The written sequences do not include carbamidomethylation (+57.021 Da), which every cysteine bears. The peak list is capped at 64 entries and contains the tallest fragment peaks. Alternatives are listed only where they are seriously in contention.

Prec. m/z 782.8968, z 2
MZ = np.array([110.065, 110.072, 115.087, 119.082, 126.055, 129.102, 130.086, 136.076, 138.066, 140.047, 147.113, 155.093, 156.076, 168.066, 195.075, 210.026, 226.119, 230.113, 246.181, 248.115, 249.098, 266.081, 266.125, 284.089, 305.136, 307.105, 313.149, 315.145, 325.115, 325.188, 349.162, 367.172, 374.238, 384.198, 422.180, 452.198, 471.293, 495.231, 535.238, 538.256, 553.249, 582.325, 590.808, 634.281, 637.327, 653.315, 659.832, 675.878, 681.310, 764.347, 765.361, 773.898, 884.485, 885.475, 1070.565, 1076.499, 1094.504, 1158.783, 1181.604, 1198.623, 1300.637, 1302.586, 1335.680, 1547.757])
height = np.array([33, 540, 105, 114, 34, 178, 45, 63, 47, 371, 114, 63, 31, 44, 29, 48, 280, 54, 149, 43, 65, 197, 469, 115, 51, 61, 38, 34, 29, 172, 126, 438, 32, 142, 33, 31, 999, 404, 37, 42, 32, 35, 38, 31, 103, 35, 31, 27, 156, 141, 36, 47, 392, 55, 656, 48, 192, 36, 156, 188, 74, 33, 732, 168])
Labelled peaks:
| m/z | ion |
|---|---|
| 147.113 | y1 |
| 246.181 | y2 |
| 374.238 | y3 |
| 471.293 | y4 |
| 884.485 | y8 |
| 1070.565 | y9 |
| 1198.623 | y10 |
| 1335.680 | y11 |
| 230.113 | b2 |
| 367.172 | b3 |
| 495.231 | b4 |
| 681.310 | b5 |
| 1094.504 | b9 |
| 129.102 | y1-H2O |
| 130.086 | y1-NH3 |
| 582.325 | y5-NH3 |
| 1181.604 | y10-NH3 |
| 590.808 | y10-H2O^2 |
| 659.832 | y11-NH3^2 |
| 349.162 | b3-H2O |
| 764.347 | b6-H2O |
| 1076.499 | b9-H2O |
| 1302.586 | b11-NH3 |
| 653.315 | a5 |
| 773.898 | parent-H2O^2 |
| 226.119 | int. QP |
| 266.125 | int. QH |
| 313.149 | int. PSQ |
| 315.145 | int. QW |
| 325.188 | int. PQV |
| 553.249 | int. HQWT |
| 637.327 | int. PSQPQV |
| 110.072 | immonium H |
Interpretation: TQHQWTPSQPQVK
Assignment confidence: 0.99
Alternatives: none in contention
Mods: none
Molecular formula: C69H105N21O21
Calculated monoisotopic mass: 1563.7794 Da
Precursor error: -0.2 ppm
Matched intensity: 76%
Bond coverage: 8 of 12
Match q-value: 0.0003

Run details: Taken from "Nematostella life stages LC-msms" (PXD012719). This one is from Nematostella vectensis. The enzyme used for digestion was trypsin. Spectrometer: Q Exactive. Peaks come from MaxQuant's processed lists, in which most multiply charged fragments are given as 1+.